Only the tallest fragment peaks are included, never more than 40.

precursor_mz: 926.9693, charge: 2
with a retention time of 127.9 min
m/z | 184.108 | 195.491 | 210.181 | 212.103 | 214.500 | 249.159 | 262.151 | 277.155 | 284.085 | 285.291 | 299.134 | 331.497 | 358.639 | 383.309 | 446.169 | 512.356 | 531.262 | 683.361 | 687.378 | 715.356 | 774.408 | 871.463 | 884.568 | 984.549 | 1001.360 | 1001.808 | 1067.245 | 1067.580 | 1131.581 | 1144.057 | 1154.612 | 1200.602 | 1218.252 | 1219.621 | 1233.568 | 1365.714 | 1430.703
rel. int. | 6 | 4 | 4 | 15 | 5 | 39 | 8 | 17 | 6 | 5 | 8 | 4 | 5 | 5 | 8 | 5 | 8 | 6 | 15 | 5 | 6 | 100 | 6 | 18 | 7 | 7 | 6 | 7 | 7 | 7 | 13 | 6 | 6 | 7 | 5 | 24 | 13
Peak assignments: 262.151 = y2; 687.378 = y6; 774.408 = y7; 871.463 = y8; 984.549 = y9; 1131.581 = y10; 715.356 = y13^2; 277.155 = b2; 1067.580 = y10-64; 1154.612 = y11-64; 1200.602 = y11-18; 1365.714 = y13-64; 683.361 = y13-64^2; 249.159 = a2; 184.108 = PN-28 internal; 212.103 = PN internal; 299.134 = PNS internal; 446.169 = PNSM(+15.99) internal
Leading candidate: YIFPNSM(+15.99)LPSPSQISR (99%)
Error: +2.8 ppm; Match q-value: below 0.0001; Protein: Cyclopropane-fatty-acyl-phospholipid synthase (cfa1, Q4W549); Location: 273-288; Measured neutral mass: 1851.924 Da

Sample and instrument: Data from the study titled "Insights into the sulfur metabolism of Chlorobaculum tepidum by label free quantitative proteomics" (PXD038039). Species sampled: Chlorobaculum tepidum TLS. Experimental condition: material: whole cell lysate; time: 20 hours post incubation. The digestion used trypsin. Acquired with HCD fragmentation.